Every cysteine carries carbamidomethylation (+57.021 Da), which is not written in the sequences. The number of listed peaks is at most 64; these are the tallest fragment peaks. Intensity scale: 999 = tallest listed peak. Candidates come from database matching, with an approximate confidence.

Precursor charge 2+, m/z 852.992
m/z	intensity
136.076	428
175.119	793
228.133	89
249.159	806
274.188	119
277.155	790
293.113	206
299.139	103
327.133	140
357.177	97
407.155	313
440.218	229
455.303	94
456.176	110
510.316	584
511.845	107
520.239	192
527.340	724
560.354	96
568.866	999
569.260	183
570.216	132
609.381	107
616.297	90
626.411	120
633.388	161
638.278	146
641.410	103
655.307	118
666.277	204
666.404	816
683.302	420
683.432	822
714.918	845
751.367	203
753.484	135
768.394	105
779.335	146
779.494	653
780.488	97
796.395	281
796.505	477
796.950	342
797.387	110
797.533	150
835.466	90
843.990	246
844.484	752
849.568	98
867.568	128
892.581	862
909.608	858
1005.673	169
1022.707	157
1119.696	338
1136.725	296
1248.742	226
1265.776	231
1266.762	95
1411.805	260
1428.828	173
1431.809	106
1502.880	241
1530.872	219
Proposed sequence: IYYENILLGVPRVR
Confidence: 0.99
Modified residues: none
Monoisotopic mass: 1703.9723 Da
Share of listed intensity explained: 82%
Backbone bonds with an ion: 10 of 13
Observed mass: 1703.969 Da
Residues the ladder does not order: I1-Y2, P11-R12
Identified fragments:
136.076 imm. Y
175.119 y(1)
228.133 internal-NI
249.159 a(2)
274.188 y(2)
277.155 b(2)
293.113 internal-YE
299.139 internal-YY-CO
327.133 internal-YY
357.177 internal-ENI
407.155 internal-YEN
440.218 b(3)
455.303 y(8) 2+
456.176 internal-YYE
510.316 y(4)-NH3
511.845 y(9) 2+
520.239 internal-YENI
527.340 y(4)
560.354 y(10)-NH3 2+
568.866 y(10) 2+
569.260 b(4)
570.216 internal-YYEN
609.381 y(5)-NH3
626.411 y(5)
633.388 y(11) 2+
655.307 a(5)
666.277 b(5)-NH3
666.404 y(6)-NH3
683.302 b(5)
683.432 y(6)
714.918 y(12) 2+
768.394 a(6)
779.494 y(7)-NH3
796.395 b(6)
843.990 prec-H2O 2+
844.484 prec-NH3 2+
892.581 y(8)-NH3
1119.696 y(10)-NH3
1136.725 y(10)
1248.742 y(11)-NH3
1265.776 y(11)
1411.805 y(12)-NH3
1428.828 y(12)
1431.809 b(12)
1502.880 a(13)
1530.872 b(13)

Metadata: Sample details: run type: standard. The technique used to fragment the peptides was HCD. These are synthetic peptides, not a digest.